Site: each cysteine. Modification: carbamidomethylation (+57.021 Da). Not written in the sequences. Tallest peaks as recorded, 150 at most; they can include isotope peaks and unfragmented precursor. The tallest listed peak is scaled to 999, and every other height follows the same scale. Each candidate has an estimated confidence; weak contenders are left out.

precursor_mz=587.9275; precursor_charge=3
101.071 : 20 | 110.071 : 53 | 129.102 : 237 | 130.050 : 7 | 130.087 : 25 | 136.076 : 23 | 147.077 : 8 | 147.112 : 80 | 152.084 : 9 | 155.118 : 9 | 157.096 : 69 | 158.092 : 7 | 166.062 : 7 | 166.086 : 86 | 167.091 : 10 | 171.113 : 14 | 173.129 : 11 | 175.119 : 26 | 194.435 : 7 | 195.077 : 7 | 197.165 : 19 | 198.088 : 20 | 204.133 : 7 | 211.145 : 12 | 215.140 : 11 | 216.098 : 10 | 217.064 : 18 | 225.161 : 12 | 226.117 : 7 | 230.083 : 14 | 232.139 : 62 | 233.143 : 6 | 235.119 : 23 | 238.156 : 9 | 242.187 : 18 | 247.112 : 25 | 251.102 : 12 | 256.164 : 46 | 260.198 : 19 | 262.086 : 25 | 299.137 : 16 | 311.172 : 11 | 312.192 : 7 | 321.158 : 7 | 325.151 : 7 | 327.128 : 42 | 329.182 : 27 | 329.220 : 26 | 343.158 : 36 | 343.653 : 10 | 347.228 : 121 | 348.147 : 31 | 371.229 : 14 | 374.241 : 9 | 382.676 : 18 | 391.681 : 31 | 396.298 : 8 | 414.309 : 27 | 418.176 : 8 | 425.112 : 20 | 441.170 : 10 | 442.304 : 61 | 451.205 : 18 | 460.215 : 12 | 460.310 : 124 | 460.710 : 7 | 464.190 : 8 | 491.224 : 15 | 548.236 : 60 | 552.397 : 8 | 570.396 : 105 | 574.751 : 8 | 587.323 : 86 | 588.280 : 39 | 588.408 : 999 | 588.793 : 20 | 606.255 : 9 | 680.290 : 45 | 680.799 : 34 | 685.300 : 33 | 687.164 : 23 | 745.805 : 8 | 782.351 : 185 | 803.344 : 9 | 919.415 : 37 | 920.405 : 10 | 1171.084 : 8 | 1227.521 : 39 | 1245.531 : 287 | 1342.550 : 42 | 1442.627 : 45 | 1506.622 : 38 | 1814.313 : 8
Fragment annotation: nothing assigned
Top hit: unknown
Measured neutral mass: 1760.761 Da

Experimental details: The peptides result from digestion with trypsin. Instrument: Q Exactive. Multiply charged fragments may be listed at their singly charged m/z, since the data were charge-deconvoluted.